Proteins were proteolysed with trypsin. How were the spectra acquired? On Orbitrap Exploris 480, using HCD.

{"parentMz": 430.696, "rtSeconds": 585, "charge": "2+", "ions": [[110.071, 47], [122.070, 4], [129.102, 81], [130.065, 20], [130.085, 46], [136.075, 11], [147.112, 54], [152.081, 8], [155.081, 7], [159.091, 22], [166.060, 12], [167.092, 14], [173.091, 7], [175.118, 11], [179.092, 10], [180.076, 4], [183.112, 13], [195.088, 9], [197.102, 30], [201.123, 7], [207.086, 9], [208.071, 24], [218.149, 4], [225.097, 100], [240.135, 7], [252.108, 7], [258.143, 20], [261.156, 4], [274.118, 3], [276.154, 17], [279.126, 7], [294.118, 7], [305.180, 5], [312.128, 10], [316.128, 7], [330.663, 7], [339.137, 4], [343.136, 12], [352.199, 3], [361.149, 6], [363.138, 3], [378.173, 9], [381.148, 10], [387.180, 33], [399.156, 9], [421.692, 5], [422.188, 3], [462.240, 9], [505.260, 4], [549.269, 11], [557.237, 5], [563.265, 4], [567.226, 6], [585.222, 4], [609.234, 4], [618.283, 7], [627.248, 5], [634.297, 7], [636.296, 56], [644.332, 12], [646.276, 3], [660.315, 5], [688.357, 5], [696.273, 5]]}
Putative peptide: SHSSWEK [0.99]
Cleavages seen: 6 of 6
Observed mass: 859.377 Da
Peak annotations: 110.07 is H immonium, 129.10 is y1-H2O, 130.09 is y1-NH3, 147.11 is y1, 159.09 is W immonium, 197.10 is a2, 207.09 is b2-H2O, 225.10 is b2, 258.14 is y2-H2O, 274.12 is SW internal, 276.15 is y2, 294.12 is b3-H2O, 312.13 is b3, 316.13 is WE internal, 343.14 is SSW-H2O internal, 361.15 is SSW internal, 378.17 is y6-H2O 2+, 381.15 is b4-H2O, 387.18 is y6 2+, 399.16 is b4, 421.69 is precursor-H2O 2+, 549.27 is y4, 567.23 is b5-H2O, 618.28 is y5-H2O, 636.30 is y5, 696.27 is b6-H2O